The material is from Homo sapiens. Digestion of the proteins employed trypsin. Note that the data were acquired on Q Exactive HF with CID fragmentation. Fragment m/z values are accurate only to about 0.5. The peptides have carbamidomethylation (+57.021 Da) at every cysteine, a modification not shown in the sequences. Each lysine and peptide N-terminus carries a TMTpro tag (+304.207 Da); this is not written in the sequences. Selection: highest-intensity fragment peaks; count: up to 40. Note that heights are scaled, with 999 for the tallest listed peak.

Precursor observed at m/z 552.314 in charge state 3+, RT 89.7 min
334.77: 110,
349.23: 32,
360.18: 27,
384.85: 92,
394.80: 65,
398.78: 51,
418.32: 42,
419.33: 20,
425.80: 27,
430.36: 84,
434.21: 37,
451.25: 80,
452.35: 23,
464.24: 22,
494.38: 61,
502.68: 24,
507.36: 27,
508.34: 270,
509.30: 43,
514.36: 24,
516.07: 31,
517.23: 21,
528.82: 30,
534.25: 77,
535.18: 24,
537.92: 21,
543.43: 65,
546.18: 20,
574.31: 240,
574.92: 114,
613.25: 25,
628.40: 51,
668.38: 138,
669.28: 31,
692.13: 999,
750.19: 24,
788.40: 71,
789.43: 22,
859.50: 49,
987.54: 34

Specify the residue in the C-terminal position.
The residue is lysine (K).

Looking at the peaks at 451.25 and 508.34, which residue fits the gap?
Gap 57.09: glycine (G), residue mass 57.02.

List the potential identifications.
LPICAQCGK, probability 99%

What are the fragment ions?
  451.25 y1 +K
  508.34 y2 +G
  668.38 y3 +C
  334.77 y3++
  398.78 y4++ +Q
  514.36 y6++ +CA
  418.32 b1 +L
  628.40 b3 +PI
  788.40 b4 +C
  394.80 b4++
  859.50 b5 +A
  430.36 b5++
  987.54 b6 +Q
  494.38 b6++
  574.31 b7++ +C
  452.35 y1 13C
  509.30 y2 13C
  669.28 y3 13C
  789.43 b4 13C

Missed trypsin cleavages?
It has none.

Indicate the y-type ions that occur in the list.
y1, y2, y3, y4 and y6.

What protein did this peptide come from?
Zinc finger protein 330 (ZNF330, Q9Y3S2), residues 64 to 72.

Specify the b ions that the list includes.
b1, b3, b4, b5, b6 and b7.